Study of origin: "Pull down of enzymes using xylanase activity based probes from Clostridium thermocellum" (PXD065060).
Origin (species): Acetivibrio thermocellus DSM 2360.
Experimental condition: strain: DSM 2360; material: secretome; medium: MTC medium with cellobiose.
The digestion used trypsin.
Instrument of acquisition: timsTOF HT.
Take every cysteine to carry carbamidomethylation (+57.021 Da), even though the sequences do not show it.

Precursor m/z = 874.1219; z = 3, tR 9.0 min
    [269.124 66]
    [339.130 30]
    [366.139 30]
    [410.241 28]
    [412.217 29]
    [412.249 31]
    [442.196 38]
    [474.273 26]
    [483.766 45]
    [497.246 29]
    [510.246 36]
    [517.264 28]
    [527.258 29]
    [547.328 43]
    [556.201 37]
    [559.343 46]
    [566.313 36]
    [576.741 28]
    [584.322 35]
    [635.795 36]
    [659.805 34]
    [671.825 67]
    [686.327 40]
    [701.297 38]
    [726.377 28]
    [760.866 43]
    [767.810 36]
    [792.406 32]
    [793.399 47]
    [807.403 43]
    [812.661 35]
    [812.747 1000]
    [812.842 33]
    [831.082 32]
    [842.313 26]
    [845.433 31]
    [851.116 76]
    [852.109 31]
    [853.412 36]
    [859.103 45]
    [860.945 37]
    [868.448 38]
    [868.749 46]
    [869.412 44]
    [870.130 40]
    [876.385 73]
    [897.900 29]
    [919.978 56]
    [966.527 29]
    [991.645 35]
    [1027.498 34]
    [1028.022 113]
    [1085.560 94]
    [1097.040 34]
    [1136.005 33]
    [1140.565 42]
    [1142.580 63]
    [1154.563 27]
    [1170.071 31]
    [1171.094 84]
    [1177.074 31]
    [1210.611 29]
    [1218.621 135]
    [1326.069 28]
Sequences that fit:
#1 ALPGNLDTGVVIVTKDNVDEYYPK	fairly confident, 90%
Chemical formula: C118H186N28O39
Error: +0.3 ppm
Cleavages seen: 7 of 23
Source protein: Periplasmic binding protein/LacI transcriptional regulator (Cthe_0393, A3DCF2)
Location: 297-320
Order not shown by the fragments: A1-L2, G4-L6, D7-T8, G9-V11, I12-V13, K15-K24
Explained peaks: 635.795 y10²⁺ | 686.327 y11²⁺ | 792.406 y13²⁺ | 812.747 y22³⁺ | 868.448 prec-NH3³⁺ | 919.978 y16²⁺ | 1028.022 y18²⁺ | 1170.071 y21²⁺ | 1218.621 y22²⁺